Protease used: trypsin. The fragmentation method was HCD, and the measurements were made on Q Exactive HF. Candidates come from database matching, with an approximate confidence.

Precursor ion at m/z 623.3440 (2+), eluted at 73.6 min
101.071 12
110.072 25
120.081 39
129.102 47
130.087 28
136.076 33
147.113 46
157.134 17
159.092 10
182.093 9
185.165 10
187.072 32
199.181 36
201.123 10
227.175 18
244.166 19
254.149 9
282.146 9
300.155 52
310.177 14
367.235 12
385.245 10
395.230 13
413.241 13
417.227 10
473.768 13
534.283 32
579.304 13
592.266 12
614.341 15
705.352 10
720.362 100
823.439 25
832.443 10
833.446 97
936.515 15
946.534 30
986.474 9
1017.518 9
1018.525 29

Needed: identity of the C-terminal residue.
It is lysine (K).

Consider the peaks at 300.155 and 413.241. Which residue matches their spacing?
Gap 113.086: leucine or isoleucine (L/I), residue mass 113.084.

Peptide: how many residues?
Peptide length = 10 residues.

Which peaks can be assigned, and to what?
- 147.113: y1
- 534.283: y4
- 720.362: y5
- 833.446: y6
- 417.227: y6^2+
- 946.534: y7
- 473.768: y7^2+
- 187.072: b2
- 300.155: b3
- 413.241: b4
- 129.102: y1-18
- 130.087: y1-17
- 282.146: b3-18
- 395.230: b4-18
- 385.245: a4
- 614.341: parent-18^2+
- 199.181: int. LL-28
- 227.175: int. LL
- 101.071: Q immonium
- 159.092: W immonium

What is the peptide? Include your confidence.
EGLLLWCQRK
Estimated probability: 99%
Close rivals: none

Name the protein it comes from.
Alpha-actinin-1 (Actn1, Q7TPR4), residues 148 to 157; it is shared, with other genes numbering 3.